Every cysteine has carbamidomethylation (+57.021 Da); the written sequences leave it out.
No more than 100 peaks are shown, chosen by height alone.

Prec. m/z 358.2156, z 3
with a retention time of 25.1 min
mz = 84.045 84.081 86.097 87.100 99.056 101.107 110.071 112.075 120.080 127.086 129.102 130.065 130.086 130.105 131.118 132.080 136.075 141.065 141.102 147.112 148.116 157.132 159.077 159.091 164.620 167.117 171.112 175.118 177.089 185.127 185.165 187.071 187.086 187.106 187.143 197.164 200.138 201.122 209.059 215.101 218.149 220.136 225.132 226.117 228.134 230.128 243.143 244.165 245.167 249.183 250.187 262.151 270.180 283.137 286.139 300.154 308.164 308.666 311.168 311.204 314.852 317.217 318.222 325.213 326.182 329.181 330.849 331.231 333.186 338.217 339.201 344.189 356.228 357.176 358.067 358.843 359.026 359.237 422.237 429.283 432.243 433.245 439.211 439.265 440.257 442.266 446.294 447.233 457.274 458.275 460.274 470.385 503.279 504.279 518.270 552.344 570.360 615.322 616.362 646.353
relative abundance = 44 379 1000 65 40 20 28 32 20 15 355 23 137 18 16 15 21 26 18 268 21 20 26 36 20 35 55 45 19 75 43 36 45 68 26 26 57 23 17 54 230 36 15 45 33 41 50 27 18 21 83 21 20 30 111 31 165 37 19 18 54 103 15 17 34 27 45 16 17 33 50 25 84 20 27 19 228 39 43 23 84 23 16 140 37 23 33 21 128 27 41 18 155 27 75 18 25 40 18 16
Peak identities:
| m/z | ion |
|---|---|
| 147.112 | y(1) +K |
| 218.149 | y(2) +A |
| 317.217 | y(3) +V |
| 432.243 | y(4) +D |
| 503.279 | y(5) +A |
| 616.362 | y(6) +I |
| 243.143 | b(2) +KN |
| 356.228 | b(3) +I |
| 457.274 | b(4) +T |
| 570.360 | b(5) +I |
| 129.102 | y(1)-H2O |
| 130.086 | y(1)-NH3 |
| 200.138 | y(2)-H2O |
| 201.122 | y(2)-NH3 |
| 225.132 | b(2)-H2O |
| 226.117 | b(2)-NH3 |
| 338.217 | b(3)-H2O |
| 339.201 | b(3)-NH3 |
| 439.265 | b(4)-H2O |
| 220.136 | b(4)-H2O(2+) |
| 552.344 | b(5)-H2O |
| 101.107 | a(1) |
| 429.283 | a(4) |
| 157.132 | internal IA-CO |
| 159.077 | internal AD-CO |
| 171.112 | internal VA |
| 185.127 | internal IA |
| 187.071 | internal AD |
| 187.106 | internal DV-CO |
| 215.101 | internal DV |
| 228.134 | internal NI |
| 286.139 | internal ADV |
| 300.154 | internal IAD |
| 311.168 | internal NIT-H2O |
| 329.181 | internal NIT |
| 357.176 | internal ADVA |
| 442.266 | internal NITI |
| 84.081 | K-NH3 immonium |
| 86.097 | L/I immonium |
| 87.100 | L/I immonium 13C |
| 130.105 | y(1)-H2O 13C |
| 148.116 | y(1) 13C |
| 318.222 | y(3) 13C |
| 433.245 | y(4) 13C |
| 458.275 | b(4) 13C |
| 504.279 | y(5) 13C |
Candidate: KNITIADVAK 99%
Mods: none
Molecular formula: C47H85N13O15
Theoretical neutral mass: 1071.6288 Da
Precursor error: -3.6 ppm
Matched intensity: 69%
Cleavages seen: 8 of 9
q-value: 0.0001
Measured neutral mass: 1071.625 Da

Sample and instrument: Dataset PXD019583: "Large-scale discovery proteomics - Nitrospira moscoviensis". In terms of species, the sample is from Nitrospira moscoviensis. Experimental condition: run type: fraction series; strain: M-1; genome: NZ_CP011801.1; material: cells; medium: NOB mineral salts medium with nitrite; setting: membrane bioreactor, steady state; extract: soluble protein fraction, high pH reversed-phase fractionated; fraction: high pH fraction 4. The sample was digested using trypsin. The measurements were made on Q Exactive.